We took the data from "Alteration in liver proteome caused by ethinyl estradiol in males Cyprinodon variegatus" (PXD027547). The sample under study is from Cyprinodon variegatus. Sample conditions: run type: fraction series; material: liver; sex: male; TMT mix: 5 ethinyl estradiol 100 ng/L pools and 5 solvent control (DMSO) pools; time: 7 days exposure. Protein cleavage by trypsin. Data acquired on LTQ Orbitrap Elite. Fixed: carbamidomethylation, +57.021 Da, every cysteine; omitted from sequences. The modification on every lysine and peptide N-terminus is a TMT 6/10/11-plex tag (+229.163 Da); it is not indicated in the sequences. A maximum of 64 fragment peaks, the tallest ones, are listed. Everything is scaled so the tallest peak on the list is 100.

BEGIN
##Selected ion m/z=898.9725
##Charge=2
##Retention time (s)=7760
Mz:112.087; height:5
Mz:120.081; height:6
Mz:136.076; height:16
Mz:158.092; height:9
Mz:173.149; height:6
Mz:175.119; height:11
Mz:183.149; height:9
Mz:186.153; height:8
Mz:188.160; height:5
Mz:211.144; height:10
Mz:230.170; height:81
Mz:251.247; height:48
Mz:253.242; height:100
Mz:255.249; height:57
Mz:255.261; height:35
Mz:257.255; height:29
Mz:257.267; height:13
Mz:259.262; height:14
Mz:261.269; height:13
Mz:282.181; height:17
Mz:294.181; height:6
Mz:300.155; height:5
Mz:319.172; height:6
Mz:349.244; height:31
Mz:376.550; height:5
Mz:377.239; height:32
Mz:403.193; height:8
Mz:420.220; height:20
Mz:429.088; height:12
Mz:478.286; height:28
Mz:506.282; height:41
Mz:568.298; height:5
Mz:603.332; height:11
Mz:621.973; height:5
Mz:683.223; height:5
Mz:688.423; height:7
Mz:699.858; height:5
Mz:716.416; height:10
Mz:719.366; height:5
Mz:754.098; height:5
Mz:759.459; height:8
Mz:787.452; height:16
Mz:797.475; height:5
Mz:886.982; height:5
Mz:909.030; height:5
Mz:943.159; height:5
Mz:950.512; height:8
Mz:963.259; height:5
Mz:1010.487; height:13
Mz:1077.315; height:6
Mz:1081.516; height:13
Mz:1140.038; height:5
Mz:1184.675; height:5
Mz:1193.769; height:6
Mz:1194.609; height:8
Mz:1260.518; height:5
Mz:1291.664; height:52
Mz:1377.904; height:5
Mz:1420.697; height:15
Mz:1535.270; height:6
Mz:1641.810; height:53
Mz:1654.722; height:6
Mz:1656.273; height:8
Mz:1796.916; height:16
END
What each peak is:
y1 +R: 175.12
y3 +GS: 319.17
y4 +T: 420.22
y7 +GLE: 719.37
y9 +YQ: 1010.49
y10 +A: 1081.52
y11 +L: 1194.61
y12 +P: 1291.66
y13 +E: 1420.70
b1 +F: 377.24
b2 +E: 506.28
b3 +P: 603.33
b4 +L: 716.42
b5 +A: 787.45
b6 +Y: 950.51
y1-NH3: 158.09
y4-NH3: 403.19
a1: 349.24
a2: 478.29
a4: 688.42
a5: 759.46
internal-PLA: 282.18
internal-GLE: 300.16
immonium R-NH3: 112.09
immonium F: 120.08
immonium Y: 136.08
cleaved tag: 230.17
Putative peptide: FEPLAYQGLETGSR
Est. probability: 0.99
Mods: only the fixed ones; Precursor mass error: -0.2 ppm; Explained intensity: 47%; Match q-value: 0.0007; Measured neutral mass: 1795.930 Da; Order taken from the database: G8-E10, G12-S13